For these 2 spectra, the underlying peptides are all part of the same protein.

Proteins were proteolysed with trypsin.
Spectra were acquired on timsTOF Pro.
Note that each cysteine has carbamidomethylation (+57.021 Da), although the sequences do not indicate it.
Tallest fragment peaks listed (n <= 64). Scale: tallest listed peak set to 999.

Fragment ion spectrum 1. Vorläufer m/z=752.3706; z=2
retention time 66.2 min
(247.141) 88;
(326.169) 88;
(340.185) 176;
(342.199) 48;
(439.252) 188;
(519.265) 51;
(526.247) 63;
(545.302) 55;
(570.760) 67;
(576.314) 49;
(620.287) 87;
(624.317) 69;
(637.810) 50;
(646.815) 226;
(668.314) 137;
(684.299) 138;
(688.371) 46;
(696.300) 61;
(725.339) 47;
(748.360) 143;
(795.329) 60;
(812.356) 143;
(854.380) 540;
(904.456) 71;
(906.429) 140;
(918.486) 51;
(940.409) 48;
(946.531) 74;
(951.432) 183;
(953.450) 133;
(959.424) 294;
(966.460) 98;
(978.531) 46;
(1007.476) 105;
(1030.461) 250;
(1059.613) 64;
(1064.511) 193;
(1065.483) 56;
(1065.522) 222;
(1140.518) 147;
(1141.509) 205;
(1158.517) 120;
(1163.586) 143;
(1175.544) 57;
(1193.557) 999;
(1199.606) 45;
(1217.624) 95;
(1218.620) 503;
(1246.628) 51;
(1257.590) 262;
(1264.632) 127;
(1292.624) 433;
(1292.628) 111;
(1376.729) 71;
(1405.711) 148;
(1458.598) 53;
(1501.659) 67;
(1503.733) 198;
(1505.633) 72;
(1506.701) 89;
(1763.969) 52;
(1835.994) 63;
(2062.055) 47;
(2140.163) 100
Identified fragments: b2 (247.141) | b5 (545.302) | y9-H2O++ (570.760) | y10-H2O++ (620.287) | y5 (684.299) | y6-CH4SO (748.360) | y6-NH3 (795.329) | y6 (812.356) | y7 (959.424) | y8-CH4SO (966.460) | y8 (1030.461) | y9-H2O (1140.518) | y9 (1158.517) | y10 (1257.590)
Plausible peptides: {"FVVQAFQFM[+15.9949]DQK": "99%"}

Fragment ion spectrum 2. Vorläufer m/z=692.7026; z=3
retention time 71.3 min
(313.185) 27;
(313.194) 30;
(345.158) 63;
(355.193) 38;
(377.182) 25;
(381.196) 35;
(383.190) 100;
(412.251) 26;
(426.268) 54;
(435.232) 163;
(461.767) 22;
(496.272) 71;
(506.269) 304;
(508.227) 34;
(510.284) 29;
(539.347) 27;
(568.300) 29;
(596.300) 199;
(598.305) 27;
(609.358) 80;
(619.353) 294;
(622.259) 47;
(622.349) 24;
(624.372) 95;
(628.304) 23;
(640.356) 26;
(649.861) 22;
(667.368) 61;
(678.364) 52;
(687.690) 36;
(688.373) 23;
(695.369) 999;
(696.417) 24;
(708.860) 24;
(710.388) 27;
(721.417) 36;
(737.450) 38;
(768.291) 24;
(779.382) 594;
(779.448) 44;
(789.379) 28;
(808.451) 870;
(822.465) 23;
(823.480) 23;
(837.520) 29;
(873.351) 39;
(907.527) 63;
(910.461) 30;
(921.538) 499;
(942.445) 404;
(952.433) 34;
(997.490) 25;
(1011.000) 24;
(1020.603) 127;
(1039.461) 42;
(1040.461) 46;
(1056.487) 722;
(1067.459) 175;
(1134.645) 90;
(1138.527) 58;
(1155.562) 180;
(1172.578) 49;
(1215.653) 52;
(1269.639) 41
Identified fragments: b3 (313.185) | CLA internal (345.158) | VNY internal (377.182) | PDAV internal (383.190) | y3 (435.232) | PDAVI internal (496.272) | y4 (506.269) | b6 (596.300) | PDAVIL internal (609.358) | y5 (619.353) | b12-H2O++ (640.356) | b7 (695.369) | y6 (779.382) | b8 (808.451) | b9 (921.538) | y7 (942.445) | b10 (1020.603) | y8-NH3 (1039.461) | y8-NH3 iso1 (1040.461) | y8 (1056.487) | b11 (1134.645) | y9-NH3 (1138.527) | y9 (1155.562)
Plausible peptides: {"SPKPDAVILVNYCLAYPR": "99%"}

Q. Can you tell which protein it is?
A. Zona pellucida sperm-binding protein 4-like (LOC118492916, A0A8D0CNQ3, Sander lucioperca).

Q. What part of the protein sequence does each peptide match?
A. SPKPDAVILVNYCLAYPR (419-436), FVVQAFQFMDQK (474-485).

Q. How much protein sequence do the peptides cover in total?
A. 6% of the sequence (30 out of 508 residues).